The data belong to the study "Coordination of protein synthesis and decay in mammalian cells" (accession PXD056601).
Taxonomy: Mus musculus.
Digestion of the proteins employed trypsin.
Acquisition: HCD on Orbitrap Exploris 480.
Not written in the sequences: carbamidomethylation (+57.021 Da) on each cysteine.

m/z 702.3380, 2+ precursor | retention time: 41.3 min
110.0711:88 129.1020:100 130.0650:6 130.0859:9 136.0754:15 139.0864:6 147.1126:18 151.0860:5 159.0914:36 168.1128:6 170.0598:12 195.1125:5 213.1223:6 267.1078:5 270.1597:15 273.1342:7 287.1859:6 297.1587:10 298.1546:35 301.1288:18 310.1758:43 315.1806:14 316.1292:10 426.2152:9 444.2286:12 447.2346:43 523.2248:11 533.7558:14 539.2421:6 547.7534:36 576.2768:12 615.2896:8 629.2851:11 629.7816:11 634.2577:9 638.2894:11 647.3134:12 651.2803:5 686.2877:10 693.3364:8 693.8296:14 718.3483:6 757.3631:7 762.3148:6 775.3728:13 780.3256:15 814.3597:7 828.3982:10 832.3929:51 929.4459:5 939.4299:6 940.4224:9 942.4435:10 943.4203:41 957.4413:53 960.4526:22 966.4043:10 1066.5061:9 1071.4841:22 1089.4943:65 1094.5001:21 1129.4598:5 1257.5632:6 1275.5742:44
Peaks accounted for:
mz,ion
147.1126,y1 +K
310.1758,y2 +Y
447.2346,y3 +H
576.2768,y4 +E
647.3134,y5 +A
718.3483,y6 +A
775.3728,y7 +G
832.3929,y8 +G
960.4526,y9 +Q
1089.4943,y10 +E
1275.5742,y11 +W
638.2894,y11++
315.1806,b2 +KW
757.3631,b7
828.3982,b8 +A
957.4413,b9 +E
1094.5001,b10 +H
547.7534,b10++
1257.5632,b11 +Y
629.2851,b11++
129.1020,y1-H2O
130.0859,y1-NH3
942.4435,y9-H2O
943.4203,y9-NH3
1071.4841,y10-H2O
629.7816,y11-NH3++
298.1546,b2-NH3
426.2152,b3-H2O
939.4299,b9-H2O
940.4224,b9-NH3
539.2421,b10-NH3++
287.1859,a2
929.4459,a9
1066.5061,a10
693.3364,p-H2O++
693.8296,p-NH3++
267.1078,int EH
273.1342,int HY-CO
301.1288,int HY
316.1292,int WE
110.0711,H immonium
136.0754,Y immonium
159.0914,W immonium
Top candidate: KWEQGGAAEHYK
Confidence: near certain, 99%
Other contenders: nothing close
Elemental formula: C63H90N18O19; Calculated monoisotopic mass: 1402.6630 Da; Precursor mass error: -1.1 ppm; Intensity explained: 84%; Bond coverage: 11 of 11; Observed mass: 1402.661 Da; Residues whose order the peaks leave open: none